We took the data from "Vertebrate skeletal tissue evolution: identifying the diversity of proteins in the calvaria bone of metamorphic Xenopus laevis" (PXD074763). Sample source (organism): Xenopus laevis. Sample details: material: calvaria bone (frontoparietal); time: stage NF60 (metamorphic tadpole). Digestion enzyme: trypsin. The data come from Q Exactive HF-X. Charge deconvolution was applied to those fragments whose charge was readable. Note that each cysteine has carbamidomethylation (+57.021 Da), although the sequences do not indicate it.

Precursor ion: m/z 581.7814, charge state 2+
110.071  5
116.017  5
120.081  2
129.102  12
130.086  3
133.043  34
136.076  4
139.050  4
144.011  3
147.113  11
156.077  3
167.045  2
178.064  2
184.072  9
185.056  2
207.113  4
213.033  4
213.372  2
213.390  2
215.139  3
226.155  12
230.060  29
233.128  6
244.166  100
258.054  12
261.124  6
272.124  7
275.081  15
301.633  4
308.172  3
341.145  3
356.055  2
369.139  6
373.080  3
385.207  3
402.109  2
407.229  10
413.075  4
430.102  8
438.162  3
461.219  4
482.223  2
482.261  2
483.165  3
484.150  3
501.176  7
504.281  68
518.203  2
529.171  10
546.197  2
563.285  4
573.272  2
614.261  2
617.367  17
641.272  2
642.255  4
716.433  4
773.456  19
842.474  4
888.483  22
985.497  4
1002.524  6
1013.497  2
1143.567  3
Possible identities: {"CNN(deam)GVIPYPK": "secure"}
PTMs: deamidation on N3
Matched intensity: 74%
Backbone bonds with an ion: 9 of 9
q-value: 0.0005
Observed mass: 1161.548 Da
Residues whose order the peaks leave open: none
Assignments: 147.113 is y_1 +K | 244.166 is y_2 +P | 407.229 is y_3 +Y | 504.281 is y_4 +P | 617.367 is y_5 +I | 716.433 is y_6 +V | 773.456 is y_7 +G | 888.483 is y_8 +N(deam) | 1002.524 is y_9 +N | 275.081 is b_2 +CN | 546.197 is b_5 +N(deam)GV | 129.102 is y_1-H2O | 130.086 is y_1-NH3 | 226.155 is y_2-H2O | 985.497 is y_9-NH3 | 258.054 is b_2-NH3 | 373.080 is b_3-NH3 | 430.102 is b_4-NH3 | 529.171 is b_5-NH3 | 641.272 is b_6-H2O | 642.255 is b_6-NH3 | 133.043 is a_1 | 518.203 is a_5 | 573.272 is precursor-NH3++ | 233.128 is internal PY-CO | 261.124 is internal PY | 272.124 is internal N(deam)GV | 385.207 is internal N(deam)GVI | 136.076 is imm(Y)